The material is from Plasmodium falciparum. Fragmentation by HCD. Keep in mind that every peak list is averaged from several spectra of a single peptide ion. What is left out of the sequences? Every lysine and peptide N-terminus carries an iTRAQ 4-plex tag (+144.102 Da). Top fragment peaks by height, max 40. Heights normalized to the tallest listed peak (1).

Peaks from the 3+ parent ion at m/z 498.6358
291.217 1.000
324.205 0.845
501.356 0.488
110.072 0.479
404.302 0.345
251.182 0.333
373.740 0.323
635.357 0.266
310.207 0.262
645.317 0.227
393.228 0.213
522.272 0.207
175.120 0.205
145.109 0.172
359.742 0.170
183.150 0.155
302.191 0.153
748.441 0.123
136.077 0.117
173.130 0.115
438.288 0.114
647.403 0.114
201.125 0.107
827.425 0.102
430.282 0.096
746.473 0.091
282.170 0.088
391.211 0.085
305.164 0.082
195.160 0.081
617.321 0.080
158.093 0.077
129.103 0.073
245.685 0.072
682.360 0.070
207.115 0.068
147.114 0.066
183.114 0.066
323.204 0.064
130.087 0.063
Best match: KTEVILEAFR
How sure: 99%
Mods: only the fixed ones | Cleavages seen: 6 of 9
Fragment assignments: y1 +R 175.12 | y3 +AF 393.23 | y4 +E 522.27 | y5 +L 635.36 | y6 +I 748.44 | b3 +KTE 647.40 | b3 2+ 324.21 | b4 +V 746.47 | b4 2+ 373.74 | b5 2+ +I 430.28 | y1-NH3 158.09 | y2-NH3 305.16 | intact tag 145.11